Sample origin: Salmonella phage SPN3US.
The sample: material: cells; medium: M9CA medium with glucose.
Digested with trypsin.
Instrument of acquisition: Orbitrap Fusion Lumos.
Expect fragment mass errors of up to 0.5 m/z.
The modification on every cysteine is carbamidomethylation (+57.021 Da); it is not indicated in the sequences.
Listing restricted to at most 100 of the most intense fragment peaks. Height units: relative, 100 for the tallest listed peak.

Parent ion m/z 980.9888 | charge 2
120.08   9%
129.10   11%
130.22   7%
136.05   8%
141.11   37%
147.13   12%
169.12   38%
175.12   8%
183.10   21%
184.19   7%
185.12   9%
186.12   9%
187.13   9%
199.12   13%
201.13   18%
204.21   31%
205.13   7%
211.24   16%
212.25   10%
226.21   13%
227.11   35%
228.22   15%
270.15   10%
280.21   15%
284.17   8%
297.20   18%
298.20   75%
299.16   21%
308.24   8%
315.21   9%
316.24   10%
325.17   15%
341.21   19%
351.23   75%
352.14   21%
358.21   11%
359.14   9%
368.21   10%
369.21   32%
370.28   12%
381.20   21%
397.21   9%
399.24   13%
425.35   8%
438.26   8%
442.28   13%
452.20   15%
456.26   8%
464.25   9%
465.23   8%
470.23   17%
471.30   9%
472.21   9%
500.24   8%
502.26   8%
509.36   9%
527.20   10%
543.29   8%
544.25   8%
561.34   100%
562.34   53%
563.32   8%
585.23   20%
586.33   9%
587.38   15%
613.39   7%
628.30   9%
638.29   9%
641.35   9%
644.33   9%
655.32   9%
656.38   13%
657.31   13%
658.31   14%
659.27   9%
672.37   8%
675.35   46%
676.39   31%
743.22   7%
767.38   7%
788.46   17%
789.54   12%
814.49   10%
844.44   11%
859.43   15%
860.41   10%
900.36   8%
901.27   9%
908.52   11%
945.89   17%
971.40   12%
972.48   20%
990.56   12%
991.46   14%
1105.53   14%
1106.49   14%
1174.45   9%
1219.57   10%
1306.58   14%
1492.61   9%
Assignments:
- 120.08: imm. F
- 129.10: y_1-H2O
- 141.11: a_2
- 147.13: y_1
- 169.12: b_2
- 186.12: y_2-H2O
- 204.21: y_2
- 270.15: a_3
- 280.21: b_3-H2O
- 298.20: b_3
- 341.21: a_4
- 351.23: y_3
- 369.21: b_4
- 442.28: a_5
- 452.20: b_5-H2O
- 464.25: y_4
- 470.23: b_5
- 527.20: b_6
- 543.29: y_5-H2O
- 561.34: y_5
- 628.30: a_7
- 638.29: b_7-H2O
- 656.38: b_7
- 675.35: y_6
- 743.22: b_8
- 788.46: y_7
- 859.43: y_8
- 860.41: y_8 M+1
- 971.40: b_10
- 990.56: y_9
- 1105.53: y_10
ID: APQ(+0.98)ATGESLDMAINPIFGK (98%)
Source protein: Uncharacterized protein (SPN3US_0022, G5DEB5)
Protein positions: 538-556
Order taken from the database: A1-P2